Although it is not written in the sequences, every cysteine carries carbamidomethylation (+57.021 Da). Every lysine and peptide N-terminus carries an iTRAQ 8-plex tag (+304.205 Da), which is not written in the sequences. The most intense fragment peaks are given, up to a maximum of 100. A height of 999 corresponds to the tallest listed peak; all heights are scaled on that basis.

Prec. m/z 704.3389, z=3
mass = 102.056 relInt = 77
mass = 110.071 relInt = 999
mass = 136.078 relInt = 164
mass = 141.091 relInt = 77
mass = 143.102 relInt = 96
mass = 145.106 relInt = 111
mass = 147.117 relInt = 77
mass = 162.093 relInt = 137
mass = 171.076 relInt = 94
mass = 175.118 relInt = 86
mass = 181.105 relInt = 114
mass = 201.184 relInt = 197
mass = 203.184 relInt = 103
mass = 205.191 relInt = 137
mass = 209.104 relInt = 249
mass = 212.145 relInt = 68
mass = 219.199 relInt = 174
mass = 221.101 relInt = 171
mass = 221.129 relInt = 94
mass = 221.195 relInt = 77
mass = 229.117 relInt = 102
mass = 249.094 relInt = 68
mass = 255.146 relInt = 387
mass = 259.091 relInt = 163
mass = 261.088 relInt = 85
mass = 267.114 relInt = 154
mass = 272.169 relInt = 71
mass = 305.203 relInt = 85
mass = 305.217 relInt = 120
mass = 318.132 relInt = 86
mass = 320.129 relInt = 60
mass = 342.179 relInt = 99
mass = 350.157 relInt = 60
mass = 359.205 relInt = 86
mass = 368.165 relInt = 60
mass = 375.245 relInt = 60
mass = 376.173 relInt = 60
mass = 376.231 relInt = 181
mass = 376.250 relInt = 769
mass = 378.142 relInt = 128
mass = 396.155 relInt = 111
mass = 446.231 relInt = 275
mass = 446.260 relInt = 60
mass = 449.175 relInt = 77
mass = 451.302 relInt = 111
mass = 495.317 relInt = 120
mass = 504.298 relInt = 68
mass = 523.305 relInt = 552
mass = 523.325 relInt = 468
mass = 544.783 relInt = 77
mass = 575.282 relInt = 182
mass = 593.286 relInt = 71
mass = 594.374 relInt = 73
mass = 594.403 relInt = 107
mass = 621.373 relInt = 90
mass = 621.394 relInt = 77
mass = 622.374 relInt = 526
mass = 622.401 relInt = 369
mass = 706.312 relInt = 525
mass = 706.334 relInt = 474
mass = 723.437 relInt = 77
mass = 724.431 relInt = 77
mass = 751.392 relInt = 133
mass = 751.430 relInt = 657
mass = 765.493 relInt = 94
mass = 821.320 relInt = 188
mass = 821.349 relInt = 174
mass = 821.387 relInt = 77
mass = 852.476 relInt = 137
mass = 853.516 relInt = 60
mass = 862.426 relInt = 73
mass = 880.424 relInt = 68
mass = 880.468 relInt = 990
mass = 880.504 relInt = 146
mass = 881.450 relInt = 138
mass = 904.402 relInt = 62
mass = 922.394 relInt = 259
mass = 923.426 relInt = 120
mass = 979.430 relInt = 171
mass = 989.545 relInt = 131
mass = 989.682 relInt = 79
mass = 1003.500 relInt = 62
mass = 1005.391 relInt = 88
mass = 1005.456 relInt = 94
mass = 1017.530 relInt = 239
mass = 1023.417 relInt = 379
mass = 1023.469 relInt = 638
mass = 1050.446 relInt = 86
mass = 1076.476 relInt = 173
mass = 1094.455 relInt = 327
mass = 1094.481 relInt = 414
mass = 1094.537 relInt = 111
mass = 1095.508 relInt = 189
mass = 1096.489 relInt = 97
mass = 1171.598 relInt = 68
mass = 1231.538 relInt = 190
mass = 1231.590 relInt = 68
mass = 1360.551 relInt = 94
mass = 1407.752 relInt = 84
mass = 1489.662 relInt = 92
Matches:
#1 AFVEEHATTDMESSPR, probability 0.99
Molecular formula: C82[13C]7H139N24[15N]O32S; Theoretical neutral mass: 2109.9944 Da; Precursor error: +0.2 ppm; Matched intensity: 47%; Cleavages seen: 14 of 15; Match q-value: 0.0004; From protein: Neutrophil cytosolic factor 2 (NCF2, A0ABI7WDA0); Residues: 530-545; Protein's organism: Felis catus; Measured neutral mass: 2109.995 Da; Order taken from the database: V3-E4
Peak identities:
| m/z | ion |
|---|---|
| 102.056 | immonium E |
| 110.071 | immonium H |
| 175.118 | y1 |
| 209.104 | internal HA |
| 229.117 | internal VE |
| 255.146 | y2-17 |
| 259.091 | internal EE |
| 261.088 | internal ME |
| 272.169 | y2 |
| 318.132 | internal TTD |
| 342.179 | y3-17 |
| 359.205 | y3 |
| 376.250 | b1 |
| 446.231 | y4 |
| 495.317 | a2 |
| 523.325 | b2 |
| 544.783 | b7^2+ |
| 575.282 | y5 |
| 594.403 | a3 |
| 706.312 | y6 |
| 723.437 | a4 |
| 751.430 | b4 |
| 821.349 | y7 |
| 852.476 | a5 |
| 880.468 | b5 |
| 922.394 | y8 |
| 1017.530 | b6 |
| 1076.476 | y10-18 |
| 1094.481 | y10 |
| 1171.598 | b8-18 |
| 1231.538 | y11 |

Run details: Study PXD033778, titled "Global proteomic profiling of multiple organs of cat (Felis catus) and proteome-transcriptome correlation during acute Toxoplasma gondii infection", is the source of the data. The analysed material came from Felis catus. Conditions of this sample: time: 7 days post-infection. The protease here was trypsin. Spectra were acquired on TripleTOF 5600.